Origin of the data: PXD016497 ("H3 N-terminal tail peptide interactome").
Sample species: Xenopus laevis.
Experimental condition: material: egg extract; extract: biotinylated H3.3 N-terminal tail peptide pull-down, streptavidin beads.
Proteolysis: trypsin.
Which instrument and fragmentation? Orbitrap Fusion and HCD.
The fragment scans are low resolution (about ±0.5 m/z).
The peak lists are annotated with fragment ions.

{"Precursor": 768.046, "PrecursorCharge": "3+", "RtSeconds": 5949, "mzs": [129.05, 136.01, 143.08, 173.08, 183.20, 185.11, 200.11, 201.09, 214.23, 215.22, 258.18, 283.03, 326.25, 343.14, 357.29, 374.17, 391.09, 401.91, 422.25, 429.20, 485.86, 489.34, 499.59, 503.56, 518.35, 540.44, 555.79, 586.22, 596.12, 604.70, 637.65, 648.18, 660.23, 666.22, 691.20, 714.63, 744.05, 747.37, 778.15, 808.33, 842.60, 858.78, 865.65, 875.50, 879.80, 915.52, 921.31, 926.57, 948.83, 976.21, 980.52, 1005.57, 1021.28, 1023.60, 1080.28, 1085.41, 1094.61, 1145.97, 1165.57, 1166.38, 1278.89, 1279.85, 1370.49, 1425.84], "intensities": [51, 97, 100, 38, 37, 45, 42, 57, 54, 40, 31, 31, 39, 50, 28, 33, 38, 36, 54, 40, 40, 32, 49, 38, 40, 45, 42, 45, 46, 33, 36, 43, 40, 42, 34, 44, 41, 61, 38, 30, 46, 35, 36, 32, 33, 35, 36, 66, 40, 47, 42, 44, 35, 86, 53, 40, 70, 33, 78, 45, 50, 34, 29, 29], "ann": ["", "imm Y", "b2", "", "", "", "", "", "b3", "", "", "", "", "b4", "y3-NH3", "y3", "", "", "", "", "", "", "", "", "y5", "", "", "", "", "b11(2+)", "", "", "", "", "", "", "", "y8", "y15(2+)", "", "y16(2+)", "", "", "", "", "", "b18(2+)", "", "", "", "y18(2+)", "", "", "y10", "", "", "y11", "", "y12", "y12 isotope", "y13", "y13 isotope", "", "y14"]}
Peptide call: AAAEIYEEFLAAFEGGDGSKVK
Chance of being right: 99%
Lower-ranked matches: none
PTMs: none | Calculated mass: 2301.1165 Da | Cleavages seen: 14 of 21 | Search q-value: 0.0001 | Protein match: U2 snRNP-associated SURP motif-containing protein (u2surp.S, A0A1L8G4G9) | Position in protein: 55-76 | Taxon: Xenopus laevis | Neutral mass: 2301.116 Da | Residues whose order the peaks leave open: I5-Y6, F13-E14, G15-D17, K20-K22